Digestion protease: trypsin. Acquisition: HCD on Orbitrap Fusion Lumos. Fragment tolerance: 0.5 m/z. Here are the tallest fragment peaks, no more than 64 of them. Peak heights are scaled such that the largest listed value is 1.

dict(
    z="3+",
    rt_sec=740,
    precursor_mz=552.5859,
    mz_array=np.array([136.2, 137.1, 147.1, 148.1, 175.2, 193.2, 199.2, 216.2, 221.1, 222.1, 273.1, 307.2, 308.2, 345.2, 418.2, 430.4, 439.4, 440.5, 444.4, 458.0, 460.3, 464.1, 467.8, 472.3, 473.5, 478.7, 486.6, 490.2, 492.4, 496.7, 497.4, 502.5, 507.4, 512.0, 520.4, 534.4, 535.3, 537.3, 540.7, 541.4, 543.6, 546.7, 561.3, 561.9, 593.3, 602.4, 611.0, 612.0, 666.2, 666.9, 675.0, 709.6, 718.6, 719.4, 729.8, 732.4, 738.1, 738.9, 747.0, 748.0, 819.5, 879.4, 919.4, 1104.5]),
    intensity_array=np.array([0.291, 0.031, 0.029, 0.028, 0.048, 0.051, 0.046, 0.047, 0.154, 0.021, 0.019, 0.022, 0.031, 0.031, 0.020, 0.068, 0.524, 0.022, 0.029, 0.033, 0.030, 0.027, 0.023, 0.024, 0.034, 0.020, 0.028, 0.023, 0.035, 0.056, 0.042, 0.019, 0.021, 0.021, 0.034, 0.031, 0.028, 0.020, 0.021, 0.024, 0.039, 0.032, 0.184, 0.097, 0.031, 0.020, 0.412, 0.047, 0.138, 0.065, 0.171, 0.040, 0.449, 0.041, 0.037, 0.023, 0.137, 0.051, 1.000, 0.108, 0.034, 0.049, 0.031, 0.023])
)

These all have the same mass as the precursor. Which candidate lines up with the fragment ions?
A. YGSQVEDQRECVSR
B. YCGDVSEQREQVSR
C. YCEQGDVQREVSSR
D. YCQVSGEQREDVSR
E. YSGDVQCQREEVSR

A: YGSQVEDQRECVSR. Matched b and y fragment ions: 13 for A, 4 for B, 3 for C, 2 for D and 5 for E.

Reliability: 0.99
Peak annotations: Imm-Y 136.2 | y1 175.2 | a2 193.2 | b2 221.1 | b3 308.2 | b4-18 418.2 | y7^2 439.4 | y4 464.1 | y8^2 496.7 | y9^2 561.3 | y5 593.3 | y10^2 611.0 | y11-18^2 or y11-17^2 666.2 | y11^2 675.0 | y12^2 718.6 | y13-18^2 738.1 | y13^2 747.0